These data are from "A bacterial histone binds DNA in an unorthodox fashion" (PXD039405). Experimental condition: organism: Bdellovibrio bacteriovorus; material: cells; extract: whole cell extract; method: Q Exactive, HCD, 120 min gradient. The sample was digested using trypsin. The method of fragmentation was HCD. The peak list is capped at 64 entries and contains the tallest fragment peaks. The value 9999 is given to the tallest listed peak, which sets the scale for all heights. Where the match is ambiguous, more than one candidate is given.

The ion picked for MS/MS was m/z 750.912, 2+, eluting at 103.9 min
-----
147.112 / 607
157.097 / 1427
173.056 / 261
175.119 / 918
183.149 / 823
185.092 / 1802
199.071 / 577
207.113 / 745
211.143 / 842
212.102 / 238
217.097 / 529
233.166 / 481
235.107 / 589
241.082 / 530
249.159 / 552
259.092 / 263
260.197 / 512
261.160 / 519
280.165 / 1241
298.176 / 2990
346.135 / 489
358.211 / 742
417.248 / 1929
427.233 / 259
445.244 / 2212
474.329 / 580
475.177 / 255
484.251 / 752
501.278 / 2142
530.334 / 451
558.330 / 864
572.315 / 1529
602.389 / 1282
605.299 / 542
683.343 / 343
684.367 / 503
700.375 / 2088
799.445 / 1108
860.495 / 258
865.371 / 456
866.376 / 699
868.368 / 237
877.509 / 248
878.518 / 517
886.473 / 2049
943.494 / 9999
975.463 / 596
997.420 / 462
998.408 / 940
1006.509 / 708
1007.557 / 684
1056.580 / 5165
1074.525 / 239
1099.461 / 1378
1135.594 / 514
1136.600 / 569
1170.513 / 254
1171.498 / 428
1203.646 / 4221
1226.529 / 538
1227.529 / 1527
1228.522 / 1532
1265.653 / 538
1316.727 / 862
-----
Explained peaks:
mz,ion
175.119,y1 +R
501.278,y5
572.315,y6 +A
700.375,y7 +Q
799.445,y8 +V
886.473,y9 +S
943.494,y10 +G
1056.580,y11 +L
1203.646,y12 +F
1316.727,y13 +I
185.092,b2 +SP
298.176,b3 +I
445.244,b4 +F
558.330,b5 +L
484.251,y5-17
683.343,y7-17
280.165,b3-18
427.233,b4-18
684.367,b7-18
1136.600,b12-18
157.097,a2
417.248,a4
530.334,a5
183.149,PI-28 internal
211.143,PI internal
233.166,IF-28 internal
261.160,IF internal
358.211,PIF internal
Candidates:
- SPIFLGSVQAPGATR	near certain
PTMs: none
Molecular formula: C67H109N19O20
Monoisotopic mass: 1499.8096 Da
Matched intensity: 70%
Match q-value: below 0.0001
Measured neutral mass: 1499.809 Da
Stretches of unproven order: S1-P2, P11-T14
Likely co-fragmented peptide: FSEEEQFGATIIK (2+), giving y1 147.112, b2 235.107, y2 260.197, y4 474.329, y6 602.389, y8 877.509, y10 1135.594